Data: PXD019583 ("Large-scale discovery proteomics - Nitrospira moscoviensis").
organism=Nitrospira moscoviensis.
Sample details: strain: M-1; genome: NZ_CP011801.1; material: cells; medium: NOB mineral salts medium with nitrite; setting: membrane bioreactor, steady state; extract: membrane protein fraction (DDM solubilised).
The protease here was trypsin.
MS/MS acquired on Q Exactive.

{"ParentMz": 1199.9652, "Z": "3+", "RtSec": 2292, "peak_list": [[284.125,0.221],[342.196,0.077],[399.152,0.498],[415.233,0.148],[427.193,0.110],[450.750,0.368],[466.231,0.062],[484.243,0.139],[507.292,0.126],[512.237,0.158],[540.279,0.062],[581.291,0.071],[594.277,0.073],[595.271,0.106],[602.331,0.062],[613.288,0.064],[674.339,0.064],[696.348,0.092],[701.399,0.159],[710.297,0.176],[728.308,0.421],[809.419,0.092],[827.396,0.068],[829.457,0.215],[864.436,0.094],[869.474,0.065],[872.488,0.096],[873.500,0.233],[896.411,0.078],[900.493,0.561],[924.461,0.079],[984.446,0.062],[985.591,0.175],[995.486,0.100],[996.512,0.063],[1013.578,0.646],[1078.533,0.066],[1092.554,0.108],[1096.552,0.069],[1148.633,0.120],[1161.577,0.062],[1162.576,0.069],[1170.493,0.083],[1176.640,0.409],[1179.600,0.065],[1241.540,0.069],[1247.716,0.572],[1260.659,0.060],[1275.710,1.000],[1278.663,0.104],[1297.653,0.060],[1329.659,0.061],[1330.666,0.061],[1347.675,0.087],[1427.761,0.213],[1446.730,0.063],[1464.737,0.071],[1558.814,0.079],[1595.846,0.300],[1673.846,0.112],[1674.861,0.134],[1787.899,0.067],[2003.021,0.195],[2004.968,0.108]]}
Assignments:
869.474  y8
1427.761  y14
1595.846  y16 +PA
602.331  b6
701.399  b7 +V
829.457  b8 +Q
415.233  b8++
900.493  b9 +A
450.750  b9++
1013.578  b10 +I
507.292  b10++
1176.640  b11 +Y
1275.710  b12 +V
1558.814  b15 +PAD
1673.846  b16 +D
2003.021  b19 +LTD
342.196  b7-H2O++
1161.577  b23-NH3++
1247.716  a12
284.125  internal-PAD
399.152  internal-PADD
512.237  internal-PADDL
613.288  internal-PADDLT
1674.861  b16 isotope
Match: RGSITSVQAIYVPADDLTDPAPATAFAHLDATTVL (0.90)
Modified residues: none
Elemental formula: C160H253N41O53
Mass error: +10.4 ppm
Matched intensity: 62%
Backbone bonds with an ion: 12 of 34
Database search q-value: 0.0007
Protein: ATP synthase subunit beta (atpD, A0A0K2G7Z8)
Location: 304-338
Taxon: Nitrospira moscoviensis
Cleavage: one end was not made by the enzyme